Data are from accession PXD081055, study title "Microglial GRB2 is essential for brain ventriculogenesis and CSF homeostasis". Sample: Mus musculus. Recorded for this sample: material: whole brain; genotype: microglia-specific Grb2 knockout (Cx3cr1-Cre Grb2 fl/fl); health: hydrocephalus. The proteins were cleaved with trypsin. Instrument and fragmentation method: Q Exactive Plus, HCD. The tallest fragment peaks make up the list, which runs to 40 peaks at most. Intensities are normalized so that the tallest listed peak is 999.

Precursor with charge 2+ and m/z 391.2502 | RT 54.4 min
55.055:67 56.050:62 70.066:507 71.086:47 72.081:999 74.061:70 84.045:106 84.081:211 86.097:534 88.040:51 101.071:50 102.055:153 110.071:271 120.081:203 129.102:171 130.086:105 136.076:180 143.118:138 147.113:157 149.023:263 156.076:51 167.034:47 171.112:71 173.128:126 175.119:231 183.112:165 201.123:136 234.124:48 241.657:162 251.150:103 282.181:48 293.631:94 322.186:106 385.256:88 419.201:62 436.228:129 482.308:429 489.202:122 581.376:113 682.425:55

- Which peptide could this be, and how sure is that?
  VTVPPLR 98%

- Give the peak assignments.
    70.066 immonium P
  72.081 immonium V
  74.061 immonium T
  86.097 immonium L/I
  173.128 a2
  175.119 y1
  183.112 b2-18
  201.123 b2
  241.657 y4^2+
  282.181 b3-18
  385.256 y3
  482.308 y4
  581.376 y5
  682.425 y6

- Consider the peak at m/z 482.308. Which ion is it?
  m/z 482.308 = y4; the last 4 residues (PPLR), charge 1+.

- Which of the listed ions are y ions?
  y1, y3, y4, y5 and y6.